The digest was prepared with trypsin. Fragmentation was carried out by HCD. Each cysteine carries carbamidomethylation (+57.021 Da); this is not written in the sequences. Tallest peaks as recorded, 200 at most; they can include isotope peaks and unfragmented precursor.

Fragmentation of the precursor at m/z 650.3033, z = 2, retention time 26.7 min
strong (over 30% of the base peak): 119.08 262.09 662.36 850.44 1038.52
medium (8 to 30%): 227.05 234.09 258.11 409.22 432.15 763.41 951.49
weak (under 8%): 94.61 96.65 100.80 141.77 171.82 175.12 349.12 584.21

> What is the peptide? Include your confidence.
TCSTSTPGVYAR
Estimated confidence: 99%

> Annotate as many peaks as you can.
{"175.12": "y1", "409.22": "y3", "662.36": "y6", "763.41": "y7", "850.44": "y8", "951.49": "y9", "1038.52": "y10", "262.09": "b2", "349.12": "b3", "432.15": "b4-H2O", "234.09": "a2"}

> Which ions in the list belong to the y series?
y1, y3, y6, y7, y8, y9 and y10.